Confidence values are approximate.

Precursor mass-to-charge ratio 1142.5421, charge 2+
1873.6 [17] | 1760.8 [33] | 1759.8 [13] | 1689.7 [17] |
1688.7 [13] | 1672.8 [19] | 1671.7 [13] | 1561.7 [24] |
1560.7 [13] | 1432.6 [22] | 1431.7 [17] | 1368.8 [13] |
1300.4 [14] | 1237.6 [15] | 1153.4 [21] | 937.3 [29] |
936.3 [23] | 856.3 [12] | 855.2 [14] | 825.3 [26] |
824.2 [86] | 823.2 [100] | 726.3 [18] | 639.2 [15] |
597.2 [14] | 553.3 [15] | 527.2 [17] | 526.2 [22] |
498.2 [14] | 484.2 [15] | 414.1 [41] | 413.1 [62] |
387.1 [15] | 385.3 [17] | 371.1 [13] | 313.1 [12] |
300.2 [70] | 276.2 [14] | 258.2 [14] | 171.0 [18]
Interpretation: AVEILAQEM[Oxidation]MTDLPSSFEEK
Assignment confidence: 55%
Runners-up: AVEILAQEMM[Oxidation]TDLPSSFEEK (45%)
Protein's organism: Homo sapiens
Peak assignments (top candidate):
m/z 171.0: b2
m/z 276.2: y2
m/z 300.2: b3
m/z 385.3: a4
m/z 387.1: y3-H2O
m/z 413.1: b4
m/z 498.2: a5
m/z 526.2: b5
m/z 597.2: b6
m/z 639.2: y5
m/z 726.3: y6
m/z 823.2: y7
m/z 936.3: y8 or y16^2

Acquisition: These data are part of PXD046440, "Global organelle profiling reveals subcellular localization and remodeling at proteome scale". The study's record names Homo sapiens and Human coronavirus OC43. Conditions of this sample: strain: HEK293; material: cells. Enzyme used for proteolysis: trypsin. Acquired on Orbitrap Fusion Lumos with HCD. Fragment tolerance: 0.5 m/z.